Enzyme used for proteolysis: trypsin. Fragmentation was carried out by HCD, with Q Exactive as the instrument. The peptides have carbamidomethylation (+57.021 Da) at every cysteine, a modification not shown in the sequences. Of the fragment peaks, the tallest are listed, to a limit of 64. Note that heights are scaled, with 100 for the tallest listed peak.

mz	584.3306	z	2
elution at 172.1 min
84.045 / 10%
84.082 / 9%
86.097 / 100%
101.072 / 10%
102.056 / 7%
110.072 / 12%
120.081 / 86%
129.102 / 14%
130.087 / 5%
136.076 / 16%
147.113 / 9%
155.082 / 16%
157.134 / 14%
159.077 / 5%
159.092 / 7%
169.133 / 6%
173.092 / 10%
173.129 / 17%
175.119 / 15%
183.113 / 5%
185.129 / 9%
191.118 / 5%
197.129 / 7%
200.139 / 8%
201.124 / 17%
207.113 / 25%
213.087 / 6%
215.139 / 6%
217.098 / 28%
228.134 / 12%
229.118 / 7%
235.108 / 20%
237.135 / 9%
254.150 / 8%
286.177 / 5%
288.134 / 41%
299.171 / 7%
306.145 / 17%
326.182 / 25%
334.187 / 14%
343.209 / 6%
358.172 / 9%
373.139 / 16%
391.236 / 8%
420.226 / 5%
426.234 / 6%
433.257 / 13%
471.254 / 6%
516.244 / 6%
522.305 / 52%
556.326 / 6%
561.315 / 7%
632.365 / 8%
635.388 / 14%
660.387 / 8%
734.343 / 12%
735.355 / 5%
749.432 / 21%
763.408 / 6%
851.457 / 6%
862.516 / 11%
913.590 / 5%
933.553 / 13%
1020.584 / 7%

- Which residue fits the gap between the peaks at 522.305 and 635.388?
  The difference is 113.083, which corresponds to leucine or isoleucine (L/I), residue mass 113.084.

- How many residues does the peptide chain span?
  11 residues long.

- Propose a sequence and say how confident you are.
  FSALNLPVHVA
Confidence in the match: 0.99
Could also be: none found

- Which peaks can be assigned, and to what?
  86.097 -> imm. L/I, 110.072 -> imm. H, 120.081 -> imm. F, 157.134 -> internal AL-CO, 159.077 -> internal SA, 169.133 -> internal PV-CO, 185.129 -> internal AL, 197.129 -> internal PV, 200.139 -> internal LN-CO, 207.113 -> a2+, 217.098 -> b2-H2O+, 228.134 -> internal LN, 235.108 -> b2+, 237.135 -> internal VH, 288.134 -> b3-H2O+, 299.171 -> internal ALN, 306.145 -> b3+, 326.182 -> y3+, 334.187 -> internal PVH, 433.257 -> internal PVHV, 516.244 -> b5-NH3+, 522.305 -> y5+, 635.388 -> y6+, 749.432 -> y7+, 862.516 -> y8+, 933.553 -> y9+, 1020.584 -> y10+

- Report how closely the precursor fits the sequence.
  Error +1.6 ppm vs. calculated m/z 584.3297.

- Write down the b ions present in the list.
  b2 and b3.

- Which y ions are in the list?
  y3, y5, y6, y7, y8, y9 and y10.